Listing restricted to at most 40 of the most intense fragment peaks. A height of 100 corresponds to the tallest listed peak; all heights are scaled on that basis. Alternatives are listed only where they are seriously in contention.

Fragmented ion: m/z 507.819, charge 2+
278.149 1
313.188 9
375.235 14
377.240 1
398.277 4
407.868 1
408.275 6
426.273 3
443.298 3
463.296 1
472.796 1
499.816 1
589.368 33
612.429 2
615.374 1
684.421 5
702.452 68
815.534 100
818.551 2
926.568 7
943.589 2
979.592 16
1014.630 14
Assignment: AQLLK[hydroxyisobutyryl]SLR
Confidence: good
Protein: Myosin-14 (Myh14, Q6URW6)
Location: 1128-1135
Taxon: Mus musculus
Order not shown by the fragments: S6-R8
Annotated peaks: 375.235 y3+; 589.368 y4+; 702.452 y5+; 815.534 y6+; 408.275 y6++; 943.589 y7+; 313.188 b3+; 426.273 b4+; 926.568 y7-NH3+; 463.296 y7-H2O++; 398.277 a4+; 1014.630 precursor+

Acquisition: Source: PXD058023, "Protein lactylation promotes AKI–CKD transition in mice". The sample comes from Mus musculus. Sample conditions: material: kidney. The proteins had been digested by trypsin. The spectra were recorded on timsTOF Pro. Fragment peaks have been charge-reduced to 1+ wherever their charge could be determined.